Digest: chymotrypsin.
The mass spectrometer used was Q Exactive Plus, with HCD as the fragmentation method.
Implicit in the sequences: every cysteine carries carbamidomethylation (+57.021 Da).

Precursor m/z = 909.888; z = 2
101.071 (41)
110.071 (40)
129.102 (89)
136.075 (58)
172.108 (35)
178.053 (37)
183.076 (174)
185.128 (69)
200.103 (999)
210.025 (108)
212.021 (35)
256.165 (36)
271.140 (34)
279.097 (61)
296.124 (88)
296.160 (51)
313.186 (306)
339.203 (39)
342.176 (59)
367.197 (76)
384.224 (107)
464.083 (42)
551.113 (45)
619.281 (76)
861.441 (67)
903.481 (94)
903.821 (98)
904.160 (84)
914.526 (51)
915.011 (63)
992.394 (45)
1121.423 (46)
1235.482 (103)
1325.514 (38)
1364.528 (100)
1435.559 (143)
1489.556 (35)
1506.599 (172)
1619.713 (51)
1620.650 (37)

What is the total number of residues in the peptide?
It has 16 residues.

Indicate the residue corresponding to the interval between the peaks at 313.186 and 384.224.
That is a gap of 71.038, so it matches alanine (A) (residue mass 71.037).

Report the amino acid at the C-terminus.
Y, tyrosine.

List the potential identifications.
- AQIAAENEEDEHSVNY (0.99)

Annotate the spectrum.
200.10 (b2); 313.19 (b3); 183.08 (b2-17); 1506.60 (y13); 1435.56 (y12); 384.22 (b4); 1235.48 (y10); 1364.53 (y11); 296.12 (y2); 619.28 (y5); 367.20 (b4-17); 185.13 (int(IA)); 279.10 (y2-17); 136.08 (immonium Y); 296.16 (b3-17); 1121.42 (y9); 992.39 (y8); 101.07 (immonium Q); 110.07 (immonium H); 256.17 (int(IAA)); 1489.56 (y13-17); 172.11 (a2)

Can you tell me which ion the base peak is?
m/z 200.103 is assigned as b2, that is, the first 2 residues (AQ), charge 1+.

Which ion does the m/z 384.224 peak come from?
m/z 384.224 corresponds to b4, i.e. the first 4 residues (AQIA), charge 1+.

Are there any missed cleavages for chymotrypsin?
Zero.